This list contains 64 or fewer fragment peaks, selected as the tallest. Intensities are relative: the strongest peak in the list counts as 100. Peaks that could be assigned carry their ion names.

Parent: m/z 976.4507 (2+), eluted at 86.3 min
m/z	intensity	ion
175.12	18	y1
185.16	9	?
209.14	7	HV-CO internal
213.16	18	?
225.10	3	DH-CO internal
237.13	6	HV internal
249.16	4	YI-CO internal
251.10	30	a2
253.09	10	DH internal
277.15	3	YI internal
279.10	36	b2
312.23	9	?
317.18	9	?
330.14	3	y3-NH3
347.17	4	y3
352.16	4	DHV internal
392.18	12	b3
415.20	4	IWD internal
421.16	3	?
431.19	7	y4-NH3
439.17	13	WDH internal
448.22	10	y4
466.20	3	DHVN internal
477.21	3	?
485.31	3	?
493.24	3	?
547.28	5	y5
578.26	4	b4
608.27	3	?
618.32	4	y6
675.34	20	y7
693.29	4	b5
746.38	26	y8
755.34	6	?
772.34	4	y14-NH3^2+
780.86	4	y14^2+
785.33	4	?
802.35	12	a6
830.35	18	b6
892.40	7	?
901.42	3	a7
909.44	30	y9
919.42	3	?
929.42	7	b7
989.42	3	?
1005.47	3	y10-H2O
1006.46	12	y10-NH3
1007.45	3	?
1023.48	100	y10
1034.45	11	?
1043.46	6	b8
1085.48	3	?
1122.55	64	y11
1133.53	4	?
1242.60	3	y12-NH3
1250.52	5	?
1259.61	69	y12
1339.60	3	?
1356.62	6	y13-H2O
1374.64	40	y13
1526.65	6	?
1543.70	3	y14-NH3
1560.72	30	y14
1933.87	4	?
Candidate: DYIWDHVNYAGAVTGDR - very strong, 99%
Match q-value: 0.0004 | Source protein: Cytosol aminopeptidase (g.23098, A0A1B6G7K8) | Position in protein: 398-414 | Neutral mass: 1950.887 Da | Specificity: one end was not made by the enzyme

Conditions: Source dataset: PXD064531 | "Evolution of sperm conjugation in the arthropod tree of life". Experimental condition: organism: Cuerna striata; material: spermatostyles (pooled from several males); extract: SDS-PAGE gel slice, in-gel tryptic digest; fraction: gel slice 3. The protease here was trypsin. Instrument of acquisition: Orbitrap Fusion Lumos.